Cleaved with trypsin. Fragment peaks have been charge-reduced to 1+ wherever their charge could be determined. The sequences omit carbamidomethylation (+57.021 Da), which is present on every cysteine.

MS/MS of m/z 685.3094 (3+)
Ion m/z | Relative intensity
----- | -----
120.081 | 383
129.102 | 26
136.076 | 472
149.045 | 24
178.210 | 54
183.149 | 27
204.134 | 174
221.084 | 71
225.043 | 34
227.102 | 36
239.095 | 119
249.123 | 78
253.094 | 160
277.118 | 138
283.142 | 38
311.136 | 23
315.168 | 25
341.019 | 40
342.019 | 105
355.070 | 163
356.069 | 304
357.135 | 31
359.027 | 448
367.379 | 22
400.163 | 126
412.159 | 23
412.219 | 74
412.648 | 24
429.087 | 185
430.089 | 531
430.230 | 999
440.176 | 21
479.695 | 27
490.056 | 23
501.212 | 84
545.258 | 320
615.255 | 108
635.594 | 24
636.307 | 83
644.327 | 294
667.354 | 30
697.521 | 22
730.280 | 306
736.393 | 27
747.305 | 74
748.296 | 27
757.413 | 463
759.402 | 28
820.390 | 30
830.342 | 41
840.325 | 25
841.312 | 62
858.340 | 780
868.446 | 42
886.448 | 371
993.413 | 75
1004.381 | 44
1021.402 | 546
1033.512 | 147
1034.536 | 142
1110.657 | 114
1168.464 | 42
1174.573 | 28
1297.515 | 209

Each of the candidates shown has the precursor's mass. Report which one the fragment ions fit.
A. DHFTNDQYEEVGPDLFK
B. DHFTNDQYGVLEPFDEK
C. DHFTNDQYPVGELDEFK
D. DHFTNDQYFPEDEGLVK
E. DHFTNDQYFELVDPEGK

E - DHFTNDQYFELVDPEGK. Matched ions (b and y): 9 for A, 8 for B, 8 for C, 10 for D and 16 for E.

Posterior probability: 99%
Assignments: 120.081 [imm F]; 129.102 [y1-H2O]; 136.076 [imm Y]; 204.134 [y2]; 227.102 [internal PE]; 249.123 [internal FT]; 253.094 [b2]; 277.118 [internal FE]; 315.168 [y3-H2O]; 357.135 [b6-NH3++]; 400.163 [b3]; 412.219 [y4-H2O]; 430.230 [y4]; 501.212 [b4]; 545.258 [y5]; 615.255 [b5]; 644.327 [y6]; 730.280 [b6]; 757.413 [y7]; 830.342 [a7]; 840.325 [b7-H2O]; 841.312 [b7-NH3]; 858.340 [b7]; 868.446 [y8-H2O]; 886.448 [y8]; 993.413 [a8]; 1004.381 [b8-NH3]; 1021.402 [b8]; 1033.512 [y9]; 1168.464 [b9]; 1297.515 [b10]